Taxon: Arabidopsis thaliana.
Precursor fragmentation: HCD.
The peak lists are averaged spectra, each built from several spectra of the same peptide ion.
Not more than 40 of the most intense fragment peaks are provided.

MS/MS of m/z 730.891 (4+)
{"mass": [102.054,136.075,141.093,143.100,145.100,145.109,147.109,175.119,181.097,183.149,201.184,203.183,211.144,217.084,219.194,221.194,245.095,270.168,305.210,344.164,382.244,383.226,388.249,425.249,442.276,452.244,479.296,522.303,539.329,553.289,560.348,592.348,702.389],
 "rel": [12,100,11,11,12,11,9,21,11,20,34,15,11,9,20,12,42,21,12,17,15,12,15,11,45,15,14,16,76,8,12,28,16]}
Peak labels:
- 175.119: y1
- 442.276: y4
- 539.329: y5
- 270.168: y5++
- 702.389: y6
- 452.244: b1
- 553.289: b2
- 592.348: b5++
- 425.249: y4-NH3
- 522.303: y5-NH3
- 183.149: int. PL-CO
- 211.144: int. PL
- 217.084: int. SE
- 245.095: int. PM[+15.9949]
- 344.164: int. PM[+15.9949]V
- 102.054: E immonium
- 136.075: Y immonium
- 305.210: cleaved tag
Rank 1: [+304.2054]-M[+15.9949]TPTK[+304.2054]PM[+15.9949]VVETFSEYPPLGR
Match confidence: 0.90
Molecular formula: C117[13C]14H210N30[15N]2O38S2